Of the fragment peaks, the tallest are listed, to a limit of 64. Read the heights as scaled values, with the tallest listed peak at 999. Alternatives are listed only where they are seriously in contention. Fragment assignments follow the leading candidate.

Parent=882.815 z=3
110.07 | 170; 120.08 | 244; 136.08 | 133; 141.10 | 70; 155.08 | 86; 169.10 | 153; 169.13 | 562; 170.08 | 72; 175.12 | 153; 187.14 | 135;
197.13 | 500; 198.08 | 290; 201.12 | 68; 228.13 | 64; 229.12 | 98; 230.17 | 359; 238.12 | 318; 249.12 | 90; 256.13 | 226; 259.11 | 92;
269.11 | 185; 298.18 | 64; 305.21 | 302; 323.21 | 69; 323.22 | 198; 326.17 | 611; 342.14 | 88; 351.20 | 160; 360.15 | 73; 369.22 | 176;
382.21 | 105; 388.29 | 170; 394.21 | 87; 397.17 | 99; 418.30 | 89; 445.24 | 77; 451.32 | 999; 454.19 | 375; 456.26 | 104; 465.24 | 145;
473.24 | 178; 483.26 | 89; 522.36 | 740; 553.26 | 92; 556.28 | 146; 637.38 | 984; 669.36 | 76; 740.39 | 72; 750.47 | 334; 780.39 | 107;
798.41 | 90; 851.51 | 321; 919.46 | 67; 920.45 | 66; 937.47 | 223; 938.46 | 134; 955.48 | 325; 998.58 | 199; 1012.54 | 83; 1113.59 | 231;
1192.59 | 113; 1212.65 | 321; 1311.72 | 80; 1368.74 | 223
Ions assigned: 120.08 imm. F, 238.12 internal PAS-H2O, 256.13 internal PAS, 298.18 internal SLP, 305.21 tag ion, 326.17 internal PVE, 382.21 internal PGLN, 451.32 y1, 465.24 b6-H2O, 473.24 internal PVEF, 483.26 b6, 522.36 y2, 637.38 y3, 750.47 y4, 851.51 y5, 937.47 b11-H2O, 938.46 b11-NH3, 955.48 b11, 998.58 y6, 1192.59 b14-H2O
Candidates:
#1 ASGPGLNTTGVPASLPVEFTIDAK[+304.2071] 0.90
Mods: a TMTpro tag on K24; Formula: C112[13C]7H193N27[15N]2O38; Monoisotopic mass: 2645.4237 Da; Intensity explained: 50%; Bond coverage: 8 of 23; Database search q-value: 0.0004; Species: Mus musculus; Precursor neutral mass: 2645.423 Da

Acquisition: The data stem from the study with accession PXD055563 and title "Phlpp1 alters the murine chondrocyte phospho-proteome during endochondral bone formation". The sample was obtained from Mus musculus. The sample: material: chondrocytes; extract: total protein (unenriched); fraction: 01. For digestion, trypsin was used. Spectra were acquired on Orbitrap Fusion Lumos.